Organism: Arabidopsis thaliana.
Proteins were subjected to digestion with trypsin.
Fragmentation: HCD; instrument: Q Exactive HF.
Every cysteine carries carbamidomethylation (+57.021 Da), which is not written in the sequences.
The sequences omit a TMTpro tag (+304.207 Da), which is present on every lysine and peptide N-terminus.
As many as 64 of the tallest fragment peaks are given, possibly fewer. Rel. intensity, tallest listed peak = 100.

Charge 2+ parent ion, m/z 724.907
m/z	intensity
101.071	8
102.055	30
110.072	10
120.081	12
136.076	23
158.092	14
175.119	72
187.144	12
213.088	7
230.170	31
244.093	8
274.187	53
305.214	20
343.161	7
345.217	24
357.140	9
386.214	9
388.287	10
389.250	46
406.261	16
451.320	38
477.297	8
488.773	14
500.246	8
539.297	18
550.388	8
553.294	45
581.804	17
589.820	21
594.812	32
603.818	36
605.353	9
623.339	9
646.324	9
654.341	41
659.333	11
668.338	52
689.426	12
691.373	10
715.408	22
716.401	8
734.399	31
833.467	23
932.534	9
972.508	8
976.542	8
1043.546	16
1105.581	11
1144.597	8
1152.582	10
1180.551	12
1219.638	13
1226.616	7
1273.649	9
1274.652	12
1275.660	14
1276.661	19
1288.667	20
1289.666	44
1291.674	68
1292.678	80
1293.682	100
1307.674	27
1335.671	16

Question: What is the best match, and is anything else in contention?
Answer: TAQEVVNEVR (0.99)

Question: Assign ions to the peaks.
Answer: 175.119 y1 +R | 274.187 y2 +V | 715.408 y6 | 972.508 y8 +QE | 1043.546 y9 +A | 406.261 b1 +T | 477.297 b2 +A | 605.353 b3 +Q | 734.399 b4 +E | 833.467 b5 +V | 932.534 b6 +V | 158.092 y1-NH3 | 500.246 y4-NH3 | 343.161 internal VNE | 101.071 Imm-Q | 102.055 Imm-E | 305.214 whole tag

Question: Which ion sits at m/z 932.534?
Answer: Peak at m/z 932.534, assigned b6: the first 6 residues (TAQEVV), charge 1+.

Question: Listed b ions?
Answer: b1, b2, b3, b4, b5 and b6.

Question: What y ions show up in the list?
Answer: y1, y2, y6, y8 and y9.

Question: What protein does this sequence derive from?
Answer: Pyrophosphate-energized membrane proton pump 2 (AVPL1, Q56ZN6), residues 640 to 649; number of other genes with the same peptide: 4.